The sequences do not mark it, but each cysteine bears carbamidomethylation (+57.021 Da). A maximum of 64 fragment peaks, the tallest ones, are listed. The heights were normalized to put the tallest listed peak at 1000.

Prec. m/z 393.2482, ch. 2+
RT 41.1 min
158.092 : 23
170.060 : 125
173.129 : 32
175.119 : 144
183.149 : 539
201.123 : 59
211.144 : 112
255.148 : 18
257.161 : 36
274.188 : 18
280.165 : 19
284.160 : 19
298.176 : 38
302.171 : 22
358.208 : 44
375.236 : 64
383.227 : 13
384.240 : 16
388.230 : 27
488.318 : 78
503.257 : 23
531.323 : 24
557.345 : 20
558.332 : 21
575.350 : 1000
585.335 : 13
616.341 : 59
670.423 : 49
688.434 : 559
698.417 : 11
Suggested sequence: PLSITVR
Certainty: confident
Mods: none | Molecular formula: C35H64N10O10 | Precursor error: +1.5 ppm | Share of listed intensity explained: 90% | Bonds covered: 6 of 6 | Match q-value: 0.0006 | Source protein: Complement C3 (C3, P01024)
Assigned peaks: 575.35 y5, 688.43 y6, 183.15 a2, 175.12 y1, 211.14 b2, 488.32 y4, 375.24 y3, 201.12 int(LS), 670.42 y6-H2O, 358.21 y3-NH3, 298.18 b3, 257.16 y2-NH3, 173.13 int(LS-CO), 158.09 y1-NH3, 302.17 int(SIT), 557.35 y5-H2O, 284.16 int(SIT-H2O), 280.17 b3-H2O, 274.19 y2, 384.24 parent-H2O^2

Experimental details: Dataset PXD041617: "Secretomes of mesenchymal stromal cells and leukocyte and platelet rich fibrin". Taxonomy: Homo sapiens. Sample conditions: material: L-PRF conditioned medium; extract: conditioned medium, 3 kDa ultrafiltration. Protease used: trypsin. Acquired on LTQ Orbitrap Elite with HCD.